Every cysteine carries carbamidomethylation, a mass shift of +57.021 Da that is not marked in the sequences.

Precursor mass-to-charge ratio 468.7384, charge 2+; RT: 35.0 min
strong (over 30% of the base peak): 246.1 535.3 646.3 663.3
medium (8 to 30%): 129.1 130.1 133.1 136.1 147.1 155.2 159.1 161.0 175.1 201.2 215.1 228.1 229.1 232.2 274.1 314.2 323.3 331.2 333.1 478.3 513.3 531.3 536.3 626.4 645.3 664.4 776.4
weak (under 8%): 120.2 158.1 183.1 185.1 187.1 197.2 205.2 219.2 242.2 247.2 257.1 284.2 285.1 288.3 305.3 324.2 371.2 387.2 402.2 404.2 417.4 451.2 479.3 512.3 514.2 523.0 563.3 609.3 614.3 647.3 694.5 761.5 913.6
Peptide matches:
  CLQGFVGR: 0.99
Mods: only the fixed ones; Molecular formula: C40H65N13O11S; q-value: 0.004; Protein's organism: Homo sapiens; Termini: one end was not made by the enzyme; Residues whose order the peaks leave open: none
Explained peaks:
mz,ion
120.2,Imm-F
133.1,a1
158.1,y1-NH3
175.1,y1
215.1,y2-NH3
232.2,y2
246.1,a2
274.1,b2
314.2,y3-NH3
331.2,y3
402.2,b3
478.3,y4
535.3,y5
536.3,y5 isotope
645.3,y6-H2O
646.3,y6-NH3
647.3,y6-NH3 isotope
663.3,y6
664.4,y6 isotope
776.4,y7

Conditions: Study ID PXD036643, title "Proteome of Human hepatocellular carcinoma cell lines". Sample organism: Homo sapiens. The sample: run type: fraction series; strain: HCCLM3; material: cultured cells; health: hepatocellular carcinoma; medium: DMEM with 10% fetal bovine serum; extract: whole-cell lysate tryptic peptides, high-pH reversed-phase fractionated; fraction: 5. Proteolysis: trypsin. Data were collected with HCD fragmentation on Q Exactive HF. Low-resolution MS/MS; allow 0.5 m/z on fragment masses.